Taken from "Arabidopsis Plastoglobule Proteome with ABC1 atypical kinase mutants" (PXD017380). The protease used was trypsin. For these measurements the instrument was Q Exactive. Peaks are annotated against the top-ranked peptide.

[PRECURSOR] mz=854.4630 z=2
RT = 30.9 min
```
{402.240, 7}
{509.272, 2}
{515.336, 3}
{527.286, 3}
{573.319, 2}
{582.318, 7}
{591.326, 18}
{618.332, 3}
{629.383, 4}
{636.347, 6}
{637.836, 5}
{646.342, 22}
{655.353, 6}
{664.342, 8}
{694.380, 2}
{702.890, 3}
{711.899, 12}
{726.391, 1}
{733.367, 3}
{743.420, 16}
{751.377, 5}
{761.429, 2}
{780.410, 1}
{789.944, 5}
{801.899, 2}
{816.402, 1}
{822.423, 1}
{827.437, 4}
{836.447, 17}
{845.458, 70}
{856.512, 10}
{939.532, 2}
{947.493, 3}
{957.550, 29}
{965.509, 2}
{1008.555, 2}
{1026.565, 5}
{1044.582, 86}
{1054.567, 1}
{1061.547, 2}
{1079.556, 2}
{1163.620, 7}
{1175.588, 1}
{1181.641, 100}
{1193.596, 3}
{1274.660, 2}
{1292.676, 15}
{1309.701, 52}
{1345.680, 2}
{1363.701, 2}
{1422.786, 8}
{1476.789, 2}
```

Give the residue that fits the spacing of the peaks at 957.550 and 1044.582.
The peaks are 87.032 apart, matching serine (S) with residue mass 87.032.

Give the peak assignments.
m/z 515.34: y(5)
m/z 629.38: y(6)
m/z 743.42: y(7)
m/z 856.51: y(8)
m/z 957.55: y(9)
m/z 1044.58: y(10)
m/z 1181.64: y(11)
m/z 591.33: y(11)^2+
m/z 1309.70: y(12)
m/z 655.35: y(12)^2+
m/z 1422.79: y(13)
m/z 711.90: y(13)^2+
m/z 761.43: y(14)^2+
m/z 789.94: y(15)^2+
m/z 527.29: b(5)
m/z 664.34: b(6)
m/z 751.38: b(7)
m/z 965.51: b(9)
m/z 1079.56: b(10)
m/z 1193.60: b(11)
m/z 1363.70: b(13)
m/z 1476.79: b(14)
m/z 726.39: y(7)-17
m/z 939.53: y(9)-18
m/z 1026.57: y(10)-18
m/z 1163.62: y(11)-18
m/z 582.32: y(11)-18^2+
m/z 1292.68: y(12)-17
m/z 702.89: y(13)-18^2+
m/z 509.27: b(5)-18
m/z 733.37: b(7)-18
m/z 947.49: b(9)-18
m/z 1061.55: b(10)-18
m/z 1175.59: b(11)-18
m/z 1345.68: b(13)-18
m/z 636.35: a(6)
m/z 845.46: precursor-18^2+

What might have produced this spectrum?
1. EGVIQHSTINNLGIGR (confidence 99%)

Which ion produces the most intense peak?
The ion at m/z 1181.641 is y(11), corresponding to the last 11 residues (HSTINNLGIGR), charge 1+.

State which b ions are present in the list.
b5, b6, b7, b9, b10, b11, b13 and b14.

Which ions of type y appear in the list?
y5, y6, y7, y8, y9, y10, y11, y12, y13, y14 and y15.

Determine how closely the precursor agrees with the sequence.
Calculated m/z 854.4605 implies an error of +3.0 ppm.